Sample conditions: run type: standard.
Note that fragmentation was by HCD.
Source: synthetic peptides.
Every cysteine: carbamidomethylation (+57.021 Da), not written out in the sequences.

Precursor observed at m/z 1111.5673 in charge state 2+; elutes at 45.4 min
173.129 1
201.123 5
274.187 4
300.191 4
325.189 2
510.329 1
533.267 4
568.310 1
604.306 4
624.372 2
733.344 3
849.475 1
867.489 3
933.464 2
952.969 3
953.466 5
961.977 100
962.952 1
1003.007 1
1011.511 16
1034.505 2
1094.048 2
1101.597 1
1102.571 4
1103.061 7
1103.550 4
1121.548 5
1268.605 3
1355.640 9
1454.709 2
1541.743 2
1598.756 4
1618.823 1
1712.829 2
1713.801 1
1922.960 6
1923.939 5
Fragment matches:
- y(2) +VR, 274.187
- y(5) +GSD, 533.267
- y(6) +A, 604.306
- y(7) +E, 733.344
- y(9) +SL, 933.464
- y(10) +T, 1034.505
- y(11) +S, 1121.548
- y(12) +F, 1268.605
- y(13) +S, 1355.640
- y(14) +V, 1454.709
- y(15) +S, 1541.743
- y(16) +G, 1598.756
- y(19) +PLN, 1922.960
- y(19)++, 961.977
- y(20)++ +V, 1011.511
- b(2) +TV, 201.123
- b(3) +V, 300.191
- b(5) +PL, 510.329
- b(6) +N, 624.372
- b(9) +GSV, 867.489
- b(11) +SF, 1101.597
- b(16), 1618.823
- y(19)-H2O++, 952.969
- y(19)-NH3++, 953.466
- y(20)-NH3++, 1003.007
- b(9)-H2O, 849.475
- a(2), 173.129
- prec-H2O++, 1102.571
- prec-NH3++, 1103.061
- PLN internal, 325.189
- PLNGSV internal, 568.310
Sequences that fit:
* TVVPLNGSVSFSTSLEAGSDVR (near certain, 99%)
Mods: none; Formula: C95H156N26O35; Precursor error: -1.2 ppm; Cleavages seen: 15 of 21; Measured neutral mass: 2221.120 Da; Residues the ladder does not order: T1-V2, P4-L5, S14-L15, G18-D20, V21-R22